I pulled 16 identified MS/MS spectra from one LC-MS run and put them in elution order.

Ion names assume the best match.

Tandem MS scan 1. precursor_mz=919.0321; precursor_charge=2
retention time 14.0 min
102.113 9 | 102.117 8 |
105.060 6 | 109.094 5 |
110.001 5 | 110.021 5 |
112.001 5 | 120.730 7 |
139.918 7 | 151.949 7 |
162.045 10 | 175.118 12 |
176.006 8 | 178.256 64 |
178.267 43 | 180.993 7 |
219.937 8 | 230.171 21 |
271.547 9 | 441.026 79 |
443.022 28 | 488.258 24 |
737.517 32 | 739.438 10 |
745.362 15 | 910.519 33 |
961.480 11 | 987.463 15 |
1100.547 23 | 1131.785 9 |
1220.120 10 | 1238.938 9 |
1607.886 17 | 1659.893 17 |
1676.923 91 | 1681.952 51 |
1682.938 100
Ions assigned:
ion	m/z
y1	175.12
y4	488.26
y6	745.36
y8	987.46
y9	1100.55
b1	737.52
b7^2+	739.44
parent-17^2+	910.52
Candidate sequences: {"(tmtpro)-K(tmtpro)IQNQEQQGR": "99%"}
Bonds covered: 6 of 9
Taxon: Mus musculus
Precursor neutral mass: 1836.050 Da
Order not fixed by the main ion series: Q3-N4, Q5-E6, Q8-G9

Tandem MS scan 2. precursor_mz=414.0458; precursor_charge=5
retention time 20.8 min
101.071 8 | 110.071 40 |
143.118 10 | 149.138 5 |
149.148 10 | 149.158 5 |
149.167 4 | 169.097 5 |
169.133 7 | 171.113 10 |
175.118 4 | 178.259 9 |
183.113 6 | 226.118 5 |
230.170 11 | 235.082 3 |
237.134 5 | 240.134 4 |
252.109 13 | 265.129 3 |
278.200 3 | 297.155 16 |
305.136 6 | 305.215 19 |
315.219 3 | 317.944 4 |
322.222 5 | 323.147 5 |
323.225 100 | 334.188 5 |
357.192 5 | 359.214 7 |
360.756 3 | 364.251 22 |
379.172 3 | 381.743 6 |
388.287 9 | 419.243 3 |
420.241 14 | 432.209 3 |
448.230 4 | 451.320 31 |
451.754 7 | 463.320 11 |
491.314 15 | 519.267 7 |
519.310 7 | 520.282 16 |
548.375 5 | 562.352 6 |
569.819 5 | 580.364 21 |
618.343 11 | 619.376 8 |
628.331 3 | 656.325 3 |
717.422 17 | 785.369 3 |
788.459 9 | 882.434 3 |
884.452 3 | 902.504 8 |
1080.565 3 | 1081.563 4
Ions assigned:
ion	m/z
y1	451.32
y2	580.36
y3	717.42
y3^2+	359.21
y4	788.46
y5	902.50
y5^2+	451.75
y6^2+	520.28
y7^2+	569.82
y8^2+	618.34
y2-18	562.35
int. HNA	323.15
int. PVH	334.19
int. PVHN	448.23
int. PVHNA	519.27
int. PVHNAH	656.33
H immonium	110.07
tag ion	305.22
Candidate sequences: {"(tmtpro)-IGAVSVPVHNAHEK(tmtpro)": "99%"}
Bonds covered: 8 of 13
Taxon: Mus musculus
Precursor neutral mass: 2065.193 Da
Order not fixed by the main ion series: I1-V6

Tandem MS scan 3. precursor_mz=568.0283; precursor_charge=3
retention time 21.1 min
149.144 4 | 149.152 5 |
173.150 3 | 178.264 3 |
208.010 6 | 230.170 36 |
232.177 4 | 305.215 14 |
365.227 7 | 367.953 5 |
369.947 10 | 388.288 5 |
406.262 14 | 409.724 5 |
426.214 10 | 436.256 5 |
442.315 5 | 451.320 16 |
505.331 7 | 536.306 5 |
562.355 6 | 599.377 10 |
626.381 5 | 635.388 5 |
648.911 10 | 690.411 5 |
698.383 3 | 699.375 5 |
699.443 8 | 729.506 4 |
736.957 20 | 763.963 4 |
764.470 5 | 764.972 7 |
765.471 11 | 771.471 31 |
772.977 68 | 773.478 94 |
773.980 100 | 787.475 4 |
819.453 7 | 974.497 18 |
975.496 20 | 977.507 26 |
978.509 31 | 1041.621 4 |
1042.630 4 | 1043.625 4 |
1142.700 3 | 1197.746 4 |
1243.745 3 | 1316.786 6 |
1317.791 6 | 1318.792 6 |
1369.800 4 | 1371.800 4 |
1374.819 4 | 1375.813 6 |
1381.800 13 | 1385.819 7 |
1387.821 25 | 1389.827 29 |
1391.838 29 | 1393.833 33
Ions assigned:
ion	m/z
y1	451.32
y2^2+	442.32
y5	1197.75
y5^2+	599.38
y6^2+	648.91
b1	406.26
b2	505.33
b3	562.36
b4	690.41
b5	819.45
b6^2+	626.38
tag ion	305.22
Candidate sequences: {"(tmtpro)-TVGQEK(tmtpro)K(tmtpro)": "90%"}
Bonds covered: 6 of 6
Precursor neutral mass: 1701.063 Da
Order not fixed by the main ion series: none

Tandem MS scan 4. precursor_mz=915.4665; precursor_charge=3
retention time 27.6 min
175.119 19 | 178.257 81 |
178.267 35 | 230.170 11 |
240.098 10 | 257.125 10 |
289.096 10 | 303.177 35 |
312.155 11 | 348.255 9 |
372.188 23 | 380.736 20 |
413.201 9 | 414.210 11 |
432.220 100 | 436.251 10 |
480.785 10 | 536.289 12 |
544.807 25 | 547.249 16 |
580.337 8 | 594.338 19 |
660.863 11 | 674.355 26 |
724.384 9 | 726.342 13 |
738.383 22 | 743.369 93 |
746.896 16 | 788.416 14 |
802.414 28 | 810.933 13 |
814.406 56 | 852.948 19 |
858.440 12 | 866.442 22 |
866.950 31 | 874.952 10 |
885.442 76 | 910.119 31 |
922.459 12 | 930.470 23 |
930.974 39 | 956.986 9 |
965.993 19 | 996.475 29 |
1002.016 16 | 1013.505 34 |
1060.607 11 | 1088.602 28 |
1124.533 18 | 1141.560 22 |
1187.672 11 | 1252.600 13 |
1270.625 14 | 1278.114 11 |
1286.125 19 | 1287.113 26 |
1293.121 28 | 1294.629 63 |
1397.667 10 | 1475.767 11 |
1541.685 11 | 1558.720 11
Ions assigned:
ion	m/z
y1	175.12
y3	303.18
y4	432.22
y5	547.25
y7	743.37
y7^2+	372.19
y8	814.41
y9	885.44
y10	1013.51
y11	1141.56
y13	1397.67
b4^2+	380.74
b7	1088.60
b7^2+	544.81
b8	1187.67
b8^2+	594.34
b9^2+	674.36
b10	1475.77
b10^2+	738.38
b11^2+	802.41
b12^2+	866.44
b13^2+	930.47
b14^2+	965.99
y4-18	414.21
y7-17	726.34
y10-17	996.48
y11-17	1124.53
y12-17	1252.60
b5-17^2+	436.25
b7-17^2+	536.29
b14-18^2+	956.99
a1	348.26
a7	1060.61
int. QQ	257.13
int. C(cam)Q	289.10
int. PVD	312.16
b12^2+ M+1	866.95
b13^2+ M+1	930.97
Candidate sequences: {"(tmtpro)-ALRDQAEVC(cam)QQQQAAPVDEAGR": "99%"}
Bonds covered: 14 of 21
Taxon: Mus musculus
Precursor neutral mass: 2743.378 Da
Order not fixed by the main ion series: A1-D4, Q5-E7, P16-V17, A20-G21

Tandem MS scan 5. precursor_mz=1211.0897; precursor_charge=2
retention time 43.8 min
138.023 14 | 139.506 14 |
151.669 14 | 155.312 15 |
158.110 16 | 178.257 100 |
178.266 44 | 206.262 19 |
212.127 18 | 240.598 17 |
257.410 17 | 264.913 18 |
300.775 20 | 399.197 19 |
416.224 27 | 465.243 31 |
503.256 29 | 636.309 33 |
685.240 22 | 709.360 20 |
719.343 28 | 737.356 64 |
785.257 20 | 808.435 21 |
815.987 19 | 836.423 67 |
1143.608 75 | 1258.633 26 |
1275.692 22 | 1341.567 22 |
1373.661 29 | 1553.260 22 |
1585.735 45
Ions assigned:
ion	m/z
y4	416.22
y5	503.26
y11	1143.61
y12	1258.63
y13	1373.66
y15	1585.74
b1	465.24
b3	636.31
b4	737.36
b5	836.42
y4-17	399.20
b4-18	719.34
a4	709.36
int. PDDDNQ	685.24
Candidate sequences: {"(tmtpro)-C(cam)GNTVPDDDNQVVSLSPGSR": "90%"}
Bonds covered: 9 of 19
Taxon: Mus musculus
Precursor neutral mass: 2420.165 Da
Order not fixed by the main ion series: G2-N3, P6-D7, N10-L15, P17-R20

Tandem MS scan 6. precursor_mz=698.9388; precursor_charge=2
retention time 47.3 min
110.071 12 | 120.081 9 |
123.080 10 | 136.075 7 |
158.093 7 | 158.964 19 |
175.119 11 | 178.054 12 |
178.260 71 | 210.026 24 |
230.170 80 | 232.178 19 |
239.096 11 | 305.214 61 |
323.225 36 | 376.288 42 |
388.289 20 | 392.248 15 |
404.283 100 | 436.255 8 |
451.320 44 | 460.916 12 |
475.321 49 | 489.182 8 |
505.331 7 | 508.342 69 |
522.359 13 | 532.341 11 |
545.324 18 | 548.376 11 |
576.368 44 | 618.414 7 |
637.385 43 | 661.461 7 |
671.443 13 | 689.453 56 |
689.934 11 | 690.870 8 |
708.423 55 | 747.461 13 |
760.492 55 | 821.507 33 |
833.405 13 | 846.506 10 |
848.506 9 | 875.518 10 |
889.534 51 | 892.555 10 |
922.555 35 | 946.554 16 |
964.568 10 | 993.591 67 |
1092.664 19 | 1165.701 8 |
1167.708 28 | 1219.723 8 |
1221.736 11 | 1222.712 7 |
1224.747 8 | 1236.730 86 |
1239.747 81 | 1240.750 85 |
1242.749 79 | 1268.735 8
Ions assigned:
ion	m/z
y1	451.32
y2	508.34
y3	637.39
y4	708.42
y5	821.51
y6	922.56
y7	993.59
b1	404.28
b2	475.32
b3	576.37
b4	689.45
b5	760.49
b6	889.53
b7	946.55
b4-18	671.44
a1	376.29
a3	548.38
a4	661.46
parent-18^2+	689.93
tag ion	305.21
Candidate sequences: {"(tmtpro)-VATLAEGK(tmtpro)": "99%"}
Bonds covered: 7 of 7
Taxon: Mus musculus
Precursor neutral mass: 1395.863 Da
Order not fixed by the main ion series: none

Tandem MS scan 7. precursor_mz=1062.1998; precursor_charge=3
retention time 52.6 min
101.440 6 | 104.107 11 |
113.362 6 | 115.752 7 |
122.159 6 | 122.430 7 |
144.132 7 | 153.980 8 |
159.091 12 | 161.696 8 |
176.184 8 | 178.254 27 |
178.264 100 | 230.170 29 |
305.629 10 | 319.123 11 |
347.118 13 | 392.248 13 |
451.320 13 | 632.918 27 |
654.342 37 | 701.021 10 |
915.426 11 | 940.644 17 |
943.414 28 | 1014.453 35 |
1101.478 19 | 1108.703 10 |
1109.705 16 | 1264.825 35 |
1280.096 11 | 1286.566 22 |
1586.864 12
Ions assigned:
ion	m/z
y1	451.32
y3	940.64
y7	1264.83
y7^2+	632.92
b1	392.25
b3	654.34
b5	943.41
b6	1014.45
b7	1101.48
b9	1286.57
a5	915.43
int. C(cam)W-28	319.12
int. C(cam)W	347.12
W immonium	159.09
Candidate sequences: {"(tmtpro)-SFDC(cam)EASGQC(cam)WC(cam)QPGVAGK(tmtpro)K(tmtpro)": "90%"}
Bonds covered: 9 of 19
Taxon: Mus musculus
Precursor neutral mass: 3183.578 Da
Order not fixed by the main ion series: F2-D3, C4-E5, G8-Q9, C10-Q13, P14-A17, G18-K19

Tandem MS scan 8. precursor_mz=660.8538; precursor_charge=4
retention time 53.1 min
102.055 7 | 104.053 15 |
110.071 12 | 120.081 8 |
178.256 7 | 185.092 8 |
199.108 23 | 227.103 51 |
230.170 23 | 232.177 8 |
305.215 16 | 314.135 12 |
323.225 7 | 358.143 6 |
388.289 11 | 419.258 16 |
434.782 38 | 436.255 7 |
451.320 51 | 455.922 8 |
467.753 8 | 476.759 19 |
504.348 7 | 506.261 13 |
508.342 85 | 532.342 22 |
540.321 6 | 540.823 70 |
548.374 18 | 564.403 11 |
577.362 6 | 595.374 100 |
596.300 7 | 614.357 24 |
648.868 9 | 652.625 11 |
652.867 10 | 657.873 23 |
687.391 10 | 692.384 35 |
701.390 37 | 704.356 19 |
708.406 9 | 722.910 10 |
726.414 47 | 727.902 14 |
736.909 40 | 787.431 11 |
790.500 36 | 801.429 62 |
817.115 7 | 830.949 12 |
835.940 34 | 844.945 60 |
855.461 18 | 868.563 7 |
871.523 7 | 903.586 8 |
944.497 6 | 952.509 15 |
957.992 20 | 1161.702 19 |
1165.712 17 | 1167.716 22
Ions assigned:
ion	m/z
y1	451.32
y2	508.34
y3	595.37
y4	726.41
y5	855.46
y6	952.51
y6^2+	476.76
b1	436.26
b2	868.56
b2^2+	434.78
b4^2+	540.82
b5^2+	614.36
b6^2+	657.87
b7^2+	701.39
b8^2+	736.91
b9^2+	801.43
b10^2+	844.95
b12^2+	957.99
y3-18	577.36
y4-18	708.41
y6-18^2+	467.75
b6-18^2+	648.87
b7-18^2+	692.38
b8-18^2+	727.90
b10-18^2+	835.94
int. SP	185.09
int. PE-28	199.11
int. PE	227.10
int. ESP	314.14
int. PEM	358.14
E immonium	102.06
M immonium	104.05
F immonium	120.08
tag ion	305.22
Candidate sequences: {"(tmtpro)-MK(tmtpro)PDFSSAESPEMSGK(tmtpro)": "99%"}
Bonds covered: 14 of 15
Taxon: Mus musculus
Precursor neutral mass: 2639.386 Da
Order not fixed by the main ion series: P3-D4

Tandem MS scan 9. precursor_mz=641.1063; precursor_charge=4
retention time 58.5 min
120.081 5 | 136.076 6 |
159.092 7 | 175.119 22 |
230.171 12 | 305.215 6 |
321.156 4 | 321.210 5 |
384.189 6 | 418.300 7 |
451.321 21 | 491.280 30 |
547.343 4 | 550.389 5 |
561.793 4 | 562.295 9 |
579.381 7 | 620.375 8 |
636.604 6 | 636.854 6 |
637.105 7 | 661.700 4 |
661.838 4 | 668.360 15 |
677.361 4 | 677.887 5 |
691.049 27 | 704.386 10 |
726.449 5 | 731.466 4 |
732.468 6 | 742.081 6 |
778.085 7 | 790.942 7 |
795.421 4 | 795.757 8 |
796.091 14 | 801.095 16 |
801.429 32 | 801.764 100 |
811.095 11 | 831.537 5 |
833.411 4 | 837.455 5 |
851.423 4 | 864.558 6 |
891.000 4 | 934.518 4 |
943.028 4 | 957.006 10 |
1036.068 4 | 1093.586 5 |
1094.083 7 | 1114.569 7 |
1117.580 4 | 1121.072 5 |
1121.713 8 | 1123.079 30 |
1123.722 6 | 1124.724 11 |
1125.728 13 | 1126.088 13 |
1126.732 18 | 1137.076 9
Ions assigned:
ion	m/z
y1	175.12
y7^2+	620.38
y8^2+	677.89
y13^2+	943.03
y14^2+	1036.07
y14^3+	691.05
y15^2+	1093.59
b2	491.28
b3	677.36
b5	851.42
b9^2+	661.84
b12^3+	661.70
b13^3+	704.39
b14^3+	742.08
y2-17	321.16
y4-17	562.30
y6-17^2+	547.34
y10-17^2+	790.94
y12-17^2+	891.00
y13-17^2+	934.52
b5-18	833.41
parent-18^4+	636.60
parent-17^4+	636.85
Y immonium	136.08
W immonium	159.09
tag ion	305.22
parent-17^4+ M+1	637.11
y15^2+ M+1	1094.08
Candidate sequences: {"(tmtpro)-ADWSSLSRDEK(tmtpro)VQLYR": "99%"}
Bonds covered: 10 of 15
Taxon: Mus musculus
Precursor neutral mass: 2560.396 Da
Order not fixed by the main ion series: L6-R8, E10-V12

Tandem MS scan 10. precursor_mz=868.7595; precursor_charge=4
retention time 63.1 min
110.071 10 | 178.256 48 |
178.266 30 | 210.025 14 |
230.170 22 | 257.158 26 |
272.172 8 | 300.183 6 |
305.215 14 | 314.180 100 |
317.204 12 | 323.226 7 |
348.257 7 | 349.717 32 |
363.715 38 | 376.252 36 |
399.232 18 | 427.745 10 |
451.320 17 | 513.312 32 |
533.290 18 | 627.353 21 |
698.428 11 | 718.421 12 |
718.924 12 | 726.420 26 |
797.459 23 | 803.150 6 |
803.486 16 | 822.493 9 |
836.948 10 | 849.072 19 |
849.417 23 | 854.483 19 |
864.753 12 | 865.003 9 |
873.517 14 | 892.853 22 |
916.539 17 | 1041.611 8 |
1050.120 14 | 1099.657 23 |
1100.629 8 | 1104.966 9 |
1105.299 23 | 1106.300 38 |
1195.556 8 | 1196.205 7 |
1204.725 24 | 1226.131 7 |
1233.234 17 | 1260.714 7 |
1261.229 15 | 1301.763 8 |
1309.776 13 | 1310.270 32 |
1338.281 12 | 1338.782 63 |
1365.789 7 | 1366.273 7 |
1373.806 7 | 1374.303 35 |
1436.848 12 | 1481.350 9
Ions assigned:
ion	m/z
y2	272.17
y11	1338.78
y12^2+	718.42
y18^3+	803.15
y20^2+	1261.23
y21^2+	1309.78
y21^3+	873.52
y22^2+	1338.28
y23^2+	1373.81
b1	376.25
b2	513.31
b2^2+	257.16
b3	627.35
b3^2+	314.18
b4	726.42
b4^2+	363.72
b5	797.46
b5^2+	399.23
b6	854.48
b6^2+	427.75
b9^2+	533.29
a1	348.26
a4	698.43
H immonium	110.07
tag ion	305.22
y12^2+ M+1	718.92
y18^3+ M+1	803.49
y21^2+ M+1	1310.27
Candidate sequences: {"(tmtpro)-AHNVAGPGGPIVTK(tmtpro)EPVTVQEILQRPR": "90%"}
Bonds covered: 11 of 26
Taxon: Mus musculus
Precursor neutral mass: 3471.009 Da
Order not fixed by the main ion series: P10-E15, V17-R25, P26-R27

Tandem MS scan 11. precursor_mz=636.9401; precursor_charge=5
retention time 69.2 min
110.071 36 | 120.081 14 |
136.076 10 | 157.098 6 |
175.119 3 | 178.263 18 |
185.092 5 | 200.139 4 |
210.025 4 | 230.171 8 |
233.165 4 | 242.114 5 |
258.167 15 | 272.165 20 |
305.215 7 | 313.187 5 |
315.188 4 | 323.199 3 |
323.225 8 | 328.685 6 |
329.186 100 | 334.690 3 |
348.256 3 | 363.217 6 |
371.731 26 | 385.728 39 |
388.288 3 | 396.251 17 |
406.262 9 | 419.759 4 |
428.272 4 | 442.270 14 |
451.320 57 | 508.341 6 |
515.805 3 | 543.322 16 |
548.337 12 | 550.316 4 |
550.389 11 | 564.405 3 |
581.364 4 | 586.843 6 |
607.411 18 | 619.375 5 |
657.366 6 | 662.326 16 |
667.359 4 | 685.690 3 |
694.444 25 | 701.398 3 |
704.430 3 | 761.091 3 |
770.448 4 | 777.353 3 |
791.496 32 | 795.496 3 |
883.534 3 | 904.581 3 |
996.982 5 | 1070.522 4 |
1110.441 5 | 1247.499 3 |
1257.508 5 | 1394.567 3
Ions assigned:
ion	m/z
y1	451.32
y2	550.39
y3	607.41
y4	694.44
y5	791.50
y5^2+	396.25
y6	904.58
b1	406.26
b2	543.32
b2^2+	272.17
b3	657.37
b3^2+	329.19
b4	770.45
b4^2+	385.73
b5	883.53
b5^2+	442.27
b6^2+	515.81
b9^2+	667.36
b14^2+	996.98
b15^2+	1070.52
b7-18^2+	550.32
int. GV	157.10
int. PS	185.09
int. PSG	242.11
H immonium	110.07
F immonium	120.08
Y immonium	136.08
tag ion	305.22
Candidate sequences: {"(tmtpro)-THNILFSTDYETHEFHLPSGVK(tmtpro)": "99%"}
Bonds covered: 15 of 21
Precursor neutral mass: 3179.664 Da
Order not fixed by the main ion series: S7-D9, Y10-E14

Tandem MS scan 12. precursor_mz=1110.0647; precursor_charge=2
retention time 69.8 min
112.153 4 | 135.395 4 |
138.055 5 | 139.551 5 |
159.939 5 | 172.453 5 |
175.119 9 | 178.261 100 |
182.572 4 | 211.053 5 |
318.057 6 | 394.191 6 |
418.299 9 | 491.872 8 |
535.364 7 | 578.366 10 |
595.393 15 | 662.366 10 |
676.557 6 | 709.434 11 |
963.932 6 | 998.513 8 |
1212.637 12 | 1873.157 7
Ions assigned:
ion	m/z
y1	175.12
y5	595.39
y6	709.43
y8	998.51
y10	1212.64
b1	418.30
b3	662.37
y5-17	578.37
Candidate sequences: {"(tmtpro)-LEDTEDTLC(cam)ENPPLLR": "90%"}
Bonds covered: 7 of 15
Taxon: Mus musculus
Precursor neutral mass: 2218.115 Da
Order not fixed by the main ion series: E2-D3, T4-D6, T7-L8, C9-E10, P12-L15

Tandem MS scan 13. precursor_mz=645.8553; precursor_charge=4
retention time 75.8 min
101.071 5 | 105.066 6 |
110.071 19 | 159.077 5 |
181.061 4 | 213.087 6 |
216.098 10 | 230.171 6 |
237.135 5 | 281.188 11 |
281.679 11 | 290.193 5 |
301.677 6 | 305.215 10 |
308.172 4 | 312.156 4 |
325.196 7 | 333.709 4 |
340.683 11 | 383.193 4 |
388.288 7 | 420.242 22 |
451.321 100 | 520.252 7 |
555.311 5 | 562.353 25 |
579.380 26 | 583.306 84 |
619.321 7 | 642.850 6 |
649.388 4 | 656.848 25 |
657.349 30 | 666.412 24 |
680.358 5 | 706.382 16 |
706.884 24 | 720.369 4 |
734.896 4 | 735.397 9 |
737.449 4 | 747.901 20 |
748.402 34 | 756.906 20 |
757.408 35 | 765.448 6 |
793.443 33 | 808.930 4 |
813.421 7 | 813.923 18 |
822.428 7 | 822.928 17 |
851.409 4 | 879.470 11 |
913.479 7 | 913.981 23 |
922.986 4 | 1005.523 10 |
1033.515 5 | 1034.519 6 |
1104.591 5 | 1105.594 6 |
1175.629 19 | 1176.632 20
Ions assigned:
ion	m/z
y1	451.32
y2	579.38
y2^2+	290.19
y3	666.41
y3^2+	333.71
y4	737.45
b1	420.24
b2	583.31
b3	680.36
b4	793.44
b6	1005.52
b7	1104.59
b8	1175.63
b9^2+	656.85
b10^2+	706.38
b11^2+	756.91
b12^2+	822.43
y2-17	562.35
y2-17^2+	281.68
y3-17	649.39
y3-17^2+	325.20
b11-18^2+	747.90
b12-18^2+	813.42
b14-18^2+	913.48
a2	555.31
a4	765.45
int. SA	159.08
int. PD	213.09
int. SQ	216.10
int. HV	237.14
int. VAH	308.17
int. PDV	312.16
int. PDVA	383.19
int. PDVAH	520.25
int. PDVAHV	619.32
Q immonium	101.07
H immonium	110.07
tag ion	305.22
b9^2+ M+1	657.35
b10^2+ M+1	706.88
b11-18^2+ M+1	748.40
b11^2+ M+1	757.41
b7 M+1	1105.59
b8 M+1	1176.63
Candidate sequences: {"(tmtpro)-DYPLPDVAHVTMLSASQK(tmtpro)": "99%"}
Bonds covered: 15 of 17
Taxon: Mus musculus
Precursor neutral mass: 2579.392 Da
Order not fixed by the main ion series: P5-D6, L13-S14

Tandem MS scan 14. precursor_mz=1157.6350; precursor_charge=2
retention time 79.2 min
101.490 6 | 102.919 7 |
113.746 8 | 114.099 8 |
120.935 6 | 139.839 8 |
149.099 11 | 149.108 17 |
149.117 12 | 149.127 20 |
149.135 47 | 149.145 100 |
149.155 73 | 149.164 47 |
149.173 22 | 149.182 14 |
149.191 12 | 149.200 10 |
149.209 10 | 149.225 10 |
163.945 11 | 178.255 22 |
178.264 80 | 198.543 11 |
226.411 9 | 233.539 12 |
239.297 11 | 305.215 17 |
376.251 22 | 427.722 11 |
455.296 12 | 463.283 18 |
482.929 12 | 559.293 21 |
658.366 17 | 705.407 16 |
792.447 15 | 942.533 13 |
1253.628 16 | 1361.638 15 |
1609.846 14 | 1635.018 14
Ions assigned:
ion	m/z
y5	559.29
y6	658.37
y15	1609.85
b1	376.25
b2	463.28
b4	705.41
b5	792.45
tag ion	305.22
Candidate sequences: {"(tmtpro)-ASIESTSSYTLLVVGNVNR": "90%"}
Bonds covered: 6 of 18
Taxon: Mus musculus
Precursor neutral mass: 2313.255 Da
Order not fixed by the main ion series: I3-E4, T6-V13, G15-R19

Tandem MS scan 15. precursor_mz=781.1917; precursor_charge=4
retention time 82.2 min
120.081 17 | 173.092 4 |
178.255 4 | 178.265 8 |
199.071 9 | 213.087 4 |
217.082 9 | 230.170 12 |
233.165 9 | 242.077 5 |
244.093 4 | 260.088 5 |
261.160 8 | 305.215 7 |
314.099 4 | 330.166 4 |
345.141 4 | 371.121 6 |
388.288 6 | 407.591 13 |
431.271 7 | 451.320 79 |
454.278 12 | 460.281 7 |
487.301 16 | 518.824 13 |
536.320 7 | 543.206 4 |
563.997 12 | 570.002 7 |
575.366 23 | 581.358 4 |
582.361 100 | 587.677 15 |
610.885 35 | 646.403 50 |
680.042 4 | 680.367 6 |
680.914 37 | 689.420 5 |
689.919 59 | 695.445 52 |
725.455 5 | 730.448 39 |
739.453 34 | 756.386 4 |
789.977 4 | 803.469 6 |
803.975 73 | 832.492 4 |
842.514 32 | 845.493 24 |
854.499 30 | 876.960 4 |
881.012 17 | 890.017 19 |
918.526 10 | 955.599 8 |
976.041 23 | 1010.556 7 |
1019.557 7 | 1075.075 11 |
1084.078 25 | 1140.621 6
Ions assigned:
ion	m/z
y1	451.32
y2	582.36
y3	695.45
y4	842.51
y5	955.60
b4^2+	518.82
b5^2+	575.37
b6^2+	610.89
b7^2+	646.40
b8^2+	689.92
b9^2+	739.45
b10^2+	803.98
b11^2+	854.50
b12^2+	890.02
b13^2+	918.53
b14^2+	976.04
b15^2+	1019.56
b16^2+	1084.08
b17^2+	1140.62
b8-18^2+	680.91
b9-18^2+	730.45
b11-18^2+	845.49
b12-18^2+	881.01
b15-18^2+	1010.56
b16-18^2+	1075.08
int. TA	173.09
int. SE-18	199.07
int. SE	217.08
int. LF-28	233.17
int. GDS-18	242.08
int. AGD	244.09
int. GDS	260.09
int. LF	261.16
int. VET	330.17
int. TAGD	345.14
F immonium	120.08
tag ion	305.22
Candidate sequences: {"(tmtpro)-K(tmtpro)NGQLAASVETAGDSELFLMK(tmtpro)": "99%"}
Bonds covered: 17 of 20
Taxon: Mus musculus
Precursor neutral mass: 3120.738 Da
Order not fixed by the main ion series: K1-Q4

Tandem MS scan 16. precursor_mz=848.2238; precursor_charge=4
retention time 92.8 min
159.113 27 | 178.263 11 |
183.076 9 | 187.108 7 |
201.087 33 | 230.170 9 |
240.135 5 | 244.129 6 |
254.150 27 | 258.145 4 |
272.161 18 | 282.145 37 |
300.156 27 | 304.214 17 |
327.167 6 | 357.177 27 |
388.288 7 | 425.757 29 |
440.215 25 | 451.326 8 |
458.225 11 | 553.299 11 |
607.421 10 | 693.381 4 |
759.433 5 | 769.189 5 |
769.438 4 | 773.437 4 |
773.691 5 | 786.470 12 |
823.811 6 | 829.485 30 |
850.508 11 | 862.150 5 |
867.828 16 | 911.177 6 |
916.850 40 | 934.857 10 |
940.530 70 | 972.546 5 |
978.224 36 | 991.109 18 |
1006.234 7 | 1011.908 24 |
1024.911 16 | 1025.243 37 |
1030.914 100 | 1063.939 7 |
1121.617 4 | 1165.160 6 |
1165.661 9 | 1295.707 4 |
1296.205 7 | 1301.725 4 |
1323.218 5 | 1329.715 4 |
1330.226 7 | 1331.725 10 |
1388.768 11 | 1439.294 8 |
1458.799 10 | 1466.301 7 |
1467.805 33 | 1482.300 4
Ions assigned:
ion	m/z
y2	607.42
y2^2+	304.21
y4	850.51
y4^2+	425.76
y11^2+	991.11
y14^3+	786.47
y15^3+	829.49
y16^3+	867.83
y17^3+	916.85
y18^3+	940.53
y19^3+	978.22
y20^3+	1011.91
y21^3+	1030.91
y21^4+	773.44
y22^3+	1063.94
b2	201.09
b3	300.16
b4	357.18
b5	458.23
b2-18	183.08
b3-18	282.15
b5-18	440.22
b6-18	553.30
a3	272.16
int. SV-28	159.11
int. SV	187.11
int. VGT-18	240.14
int. SVG	244.13
int. VGT	258.15
y21^4+ M+1	773.69
Candidate sequences: {"(ac)-ASVGTLAFDEYGRPFLIIK(tmtpro)DQDRK(tmtpro)": "99%"}
Bonds covered: 12 of 23
Taxon: Mus musculus
Precursor neutral mass: 3388.866 Da
Order not fixed by the main ion series: A1-S2, Y11-R13, P14-D20, Q21-D22, R23-K24

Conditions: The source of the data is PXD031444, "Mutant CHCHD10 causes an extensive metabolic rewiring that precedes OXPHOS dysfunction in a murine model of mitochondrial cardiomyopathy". Derived from Mus musculus. Experimental condition: material: heart. Cleaved with trypsin. For these measurements the instrument was Orbitrap Fusion Lumos and fragmentation was done by HCD.